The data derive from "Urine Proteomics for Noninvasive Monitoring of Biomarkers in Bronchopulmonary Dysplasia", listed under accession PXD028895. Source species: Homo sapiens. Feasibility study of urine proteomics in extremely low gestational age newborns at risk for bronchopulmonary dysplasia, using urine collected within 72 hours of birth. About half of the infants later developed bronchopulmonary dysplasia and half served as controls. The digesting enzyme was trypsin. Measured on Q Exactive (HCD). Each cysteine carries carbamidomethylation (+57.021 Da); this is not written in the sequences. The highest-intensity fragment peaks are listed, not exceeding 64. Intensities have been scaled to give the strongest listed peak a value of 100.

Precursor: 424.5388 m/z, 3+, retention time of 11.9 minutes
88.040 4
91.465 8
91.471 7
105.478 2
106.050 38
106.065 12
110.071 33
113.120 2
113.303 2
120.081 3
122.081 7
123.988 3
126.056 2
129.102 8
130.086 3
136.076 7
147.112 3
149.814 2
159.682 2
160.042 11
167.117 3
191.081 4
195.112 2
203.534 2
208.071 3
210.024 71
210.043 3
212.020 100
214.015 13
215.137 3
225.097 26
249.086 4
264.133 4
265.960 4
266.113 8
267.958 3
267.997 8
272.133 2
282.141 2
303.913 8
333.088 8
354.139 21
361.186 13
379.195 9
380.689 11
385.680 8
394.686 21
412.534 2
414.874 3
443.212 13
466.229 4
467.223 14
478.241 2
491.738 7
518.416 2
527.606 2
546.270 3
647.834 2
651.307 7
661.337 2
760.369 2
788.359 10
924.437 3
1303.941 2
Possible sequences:
#1 SHELPSHPPPSS: secure
Calculated monoisotopic mass: 1270.5942 Da; Precursor error: +0.3 ppm; Share of listed intensity explained: 38%; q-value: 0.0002; Measured neutral mass: 1270.595 Da
Peak assignments: y(1)-H2O (88.040) | y(1) (106.050) | imm(H) (110.071) | b(2) (225.097) | int PPS-H2O (264.133) | int PPS (282.141) | b(3) (354.139) | int PPPS (379.195) | b(7)-H2O++ (385.680) | b(7)++ (394.686) | b(8)++ (443.212) | y(5)-H2O (466.229) | b(4) (467.223) | b(9)++ (491.738) | b(5)-H2O (546.270) | b(6) (651.307) | a(7) (760.369) | b(7) (788.359)